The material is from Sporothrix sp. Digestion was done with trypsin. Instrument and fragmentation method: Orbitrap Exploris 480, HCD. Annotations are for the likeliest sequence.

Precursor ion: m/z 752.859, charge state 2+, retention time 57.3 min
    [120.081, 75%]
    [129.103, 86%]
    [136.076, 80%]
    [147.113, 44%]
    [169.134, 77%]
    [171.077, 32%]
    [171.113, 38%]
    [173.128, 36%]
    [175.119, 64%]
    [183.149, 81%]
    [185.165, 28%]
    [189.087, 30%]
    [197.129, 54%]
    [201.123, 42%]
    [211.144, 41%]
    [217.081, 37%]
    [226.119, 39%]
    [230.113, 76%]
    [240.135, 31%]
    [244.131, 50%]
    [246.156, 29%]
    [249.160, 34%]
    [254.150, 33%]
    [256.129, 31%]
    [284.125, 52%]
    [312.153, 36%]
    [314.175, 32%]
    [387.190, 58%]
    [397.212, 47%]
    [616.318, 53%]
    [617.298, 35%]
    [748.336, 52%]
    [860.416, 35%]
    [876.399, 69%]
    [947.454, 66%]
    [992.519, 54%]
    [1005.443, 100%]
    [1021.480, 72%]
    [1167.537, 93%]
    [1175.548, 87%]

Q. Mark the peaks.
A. y1 (175.119), y2 (246.156), y5 (617.298), y6 (748.336), y7 (876.399), y8 (1005.443), y10 (1175.548), b2 (217.081), b4 (387.190), b3-H2O (312.153), a2 (189.087)

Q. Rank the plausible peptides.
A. DTLGLQ(deam)QMQNEAR [secure]

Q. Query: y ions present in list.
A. y1, y2, y5, y6, y7, y8 and y10.